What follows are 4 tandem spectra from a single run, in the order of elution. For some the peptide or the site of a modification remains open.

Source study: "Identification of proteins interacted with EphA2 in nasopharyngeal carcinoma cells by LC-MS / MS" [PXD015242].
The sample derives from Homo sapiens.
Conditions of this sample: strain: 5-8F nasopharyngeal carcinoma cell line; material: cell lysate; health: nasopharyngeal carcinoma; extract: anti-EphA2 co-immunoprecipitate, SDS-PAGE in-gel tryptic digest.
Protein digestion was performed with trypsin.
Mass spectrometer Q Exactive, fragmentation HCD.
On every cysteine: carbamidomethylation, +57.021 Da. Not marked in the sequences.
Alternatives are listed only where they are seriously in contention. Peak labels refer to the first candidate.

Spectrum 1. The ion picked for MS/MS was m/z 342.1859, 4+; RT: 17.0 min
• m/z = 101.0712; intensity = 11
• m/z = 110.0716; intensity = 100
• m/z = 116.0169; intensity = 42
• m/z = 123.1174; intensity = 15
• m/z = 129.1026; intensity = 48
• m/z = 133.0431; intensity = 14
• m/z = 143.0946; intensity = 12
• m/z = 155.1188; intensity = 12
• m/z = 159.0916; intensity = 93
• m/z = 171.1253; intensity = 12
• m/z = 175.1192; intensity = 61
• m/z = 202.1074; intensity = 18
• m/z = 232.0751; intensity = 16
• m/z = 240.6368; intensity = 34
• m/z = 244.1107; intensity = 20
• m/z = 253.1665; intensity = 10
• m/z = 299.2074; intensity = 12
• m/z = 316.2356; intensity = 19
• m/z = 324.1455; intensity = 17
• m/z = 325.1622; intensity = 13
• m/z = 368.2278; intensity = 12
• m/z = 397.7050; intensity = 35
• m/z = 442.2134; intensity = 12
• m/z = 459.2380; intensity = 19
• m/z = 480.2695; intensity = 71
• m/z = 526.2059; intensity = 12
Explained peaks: 110.0716 (H immonium); 133.0431 (C(cam) immonium); 159.0916 (W immonium); 175.1192 (y1+); 232.0751 (internal AC); 240.6368 (y4++); 299.2074 (b3+); 324.1455 (internal WH); 325.1622 (y5-NH3++); 397.7050 (y7++); 442.2134 (b4-NH3+); 459.2380 (b4+); 480.2695 (y4+)
Possible peptides: {"KVACIGAWHPAR": "high"}
Chemical formula: C61H96N20O14S; Calculated monoisotopic mass: 1364.7136 Da; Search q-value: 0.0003

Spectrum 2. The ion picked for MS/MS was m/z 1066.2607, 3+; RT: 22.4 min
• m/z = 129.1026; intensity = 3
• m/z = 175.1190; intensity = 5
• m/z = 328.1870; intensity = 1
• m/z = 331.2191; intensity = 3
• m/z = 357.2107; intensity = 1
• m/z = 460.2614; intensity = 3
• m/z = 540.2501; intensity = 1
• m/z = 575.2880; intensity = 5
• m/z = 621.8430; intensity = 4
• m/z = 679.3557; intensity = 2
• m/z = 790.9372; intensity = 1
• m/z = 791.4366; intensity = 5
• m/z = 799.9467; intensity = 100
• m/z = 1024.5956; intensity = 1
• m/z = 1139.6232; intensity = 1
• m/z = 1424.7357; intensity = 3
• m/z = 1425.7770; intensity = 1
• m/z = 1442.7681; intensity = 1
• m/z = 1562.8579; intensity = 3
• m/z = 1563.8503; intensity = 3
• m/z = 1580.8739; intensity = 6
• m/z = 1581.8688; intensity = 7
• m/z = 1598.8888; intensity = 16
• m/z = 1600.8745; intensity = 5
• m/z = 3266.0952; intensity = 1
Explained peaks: 175.1190 (y1+); 790.9372 (b14-H2O++); 791.4366 (b14-NH3++); 799.9467 (b14++); 1580.8739 (b14-H2O+); 1581.8688 (b14-NH3+); 1598.8888 (b14+)
Possible peptides: {"[-17.0265]-QLIPIFTDVALKFEHQLIKLSDVFGSVR": "low", "TGGEKNTVIVISLGQHFRPFPIDVFIRR": "very low"}
The fragments do not clearly separate these candidates.

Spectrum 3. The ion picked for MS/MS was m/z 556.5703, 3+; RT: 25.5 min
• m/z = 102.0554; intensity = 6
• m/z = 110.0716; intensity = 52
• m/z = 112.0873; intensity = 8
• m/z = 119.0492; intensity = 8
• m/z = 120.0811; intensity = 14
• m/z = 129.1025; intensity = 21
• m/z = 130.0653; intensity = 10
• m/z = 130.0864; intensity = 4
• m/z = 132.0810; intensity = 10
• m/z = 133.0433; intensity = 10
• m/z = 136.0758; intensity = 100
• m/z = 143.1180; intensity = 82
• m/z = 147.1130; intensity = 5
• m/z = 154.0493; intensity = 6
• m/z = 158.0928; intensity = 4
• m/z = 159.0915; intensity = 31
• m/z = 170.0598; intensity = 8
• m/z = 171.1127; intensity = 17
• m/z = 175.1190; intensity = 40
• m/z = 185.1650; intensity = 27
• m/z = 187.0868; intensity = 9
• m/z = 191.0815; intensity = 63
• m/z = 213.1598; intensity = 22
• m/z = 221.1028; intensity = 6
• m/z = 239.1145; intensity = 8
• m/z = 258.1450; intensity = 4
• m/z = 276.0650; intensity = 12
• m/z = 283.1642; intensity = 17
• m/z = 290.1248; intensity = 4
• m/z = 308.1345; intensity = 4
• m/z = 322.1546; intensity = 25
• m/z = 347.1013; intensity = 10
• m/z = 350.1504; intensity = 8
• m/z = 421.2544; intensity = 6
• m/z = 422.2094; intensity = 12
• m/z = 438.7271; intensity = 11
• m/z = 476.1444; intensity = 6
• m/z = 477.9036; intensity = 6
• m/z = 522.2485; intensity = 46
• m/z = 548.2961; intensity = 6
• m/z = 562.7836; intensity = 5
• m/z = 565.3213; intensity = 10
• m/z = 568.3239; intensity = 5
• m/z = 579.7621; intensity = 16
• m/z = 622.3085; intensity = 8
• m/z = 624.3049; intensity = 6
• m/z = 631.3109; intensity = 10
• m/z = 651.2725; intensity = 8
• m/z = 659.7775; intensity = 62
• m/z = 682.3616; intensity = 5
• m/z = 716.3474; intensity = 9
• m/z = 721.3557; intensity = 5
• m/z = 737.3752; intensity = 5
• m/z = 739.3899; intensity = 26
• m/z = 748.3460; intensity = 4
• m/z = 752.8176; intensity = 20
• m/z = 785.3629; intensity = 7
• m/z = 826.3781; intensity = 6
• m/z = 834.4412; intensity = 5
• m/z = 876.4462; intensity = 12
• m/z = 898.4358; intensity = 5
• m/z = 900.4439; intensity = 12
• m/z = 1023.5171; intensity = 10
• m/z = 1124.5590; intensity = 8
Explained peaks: 102.0554 (E immonium); 112.0873 (R-NH3 immonium); 133.0433 (C(cam) immonium); 136.0758 (Y immonium); 158.0928 (y1-NH3+); 159.0915 (W immonium); 175.1190 (y1+); 276.0650 (internal CD); 283.1642 (y4++); 322.1546 (a2+); 347.1013 (internal CDA); 350.1504 (b2+); 422.2094 (y6++); 476.1444 (internal CDAE); 522.2485 (y8++); 548.2961 (y4-NH3+); 565.3213 (y4+); 579.7621 (y9++); 659.7775 (y10++); 752.8176 (y11++); 826.3781 (y6-NH3+)
Possible peptides: {"YWCDAEYDAYRR": "very high"}
Chemical formula: C74H98N20O23S; Calculated monoisotopic mass: 1666.6834 Da; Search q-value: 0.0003

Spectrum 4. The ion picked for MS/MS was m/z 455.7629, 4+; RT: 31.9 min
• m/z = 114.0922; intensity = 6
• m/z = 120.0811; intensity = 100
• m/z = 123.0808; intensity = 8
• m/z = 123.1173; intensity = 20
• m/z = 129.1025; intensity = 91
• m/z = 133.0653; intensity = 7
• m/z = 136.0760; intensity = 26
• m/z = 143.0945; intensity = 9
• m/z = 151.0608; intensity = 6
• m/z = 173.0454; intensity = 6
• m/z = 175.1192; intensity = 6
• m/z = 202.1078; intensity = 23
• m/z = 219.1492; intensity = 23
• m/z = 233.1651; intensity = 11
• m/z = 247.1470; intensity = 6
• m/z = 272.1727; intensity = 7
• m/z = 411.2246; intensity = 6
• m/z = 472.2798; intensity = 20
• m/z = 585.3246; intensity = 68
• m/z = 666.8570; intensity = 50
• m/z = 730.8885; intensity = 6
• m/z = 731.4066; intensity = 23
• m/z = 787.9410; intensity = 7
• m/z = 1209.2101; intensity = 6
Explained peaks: 120.0811 (F immonium); 136.0760 (Y immonium); 175.1192 (y1+); 219.1492 (a2+); 247.1470 (b2+); 272.1727 (y2+); 472.2798 (y8++); 585.3246 (y10++); 666.8570 (y11++); 731.4066 (b6-NH3+)
Possible peptides: {"VFLKYPESLRPAFPR": "high"}
Chemical formula: C88H134N22O20; Calculated monoisotopic mass: 1819.0145 Da; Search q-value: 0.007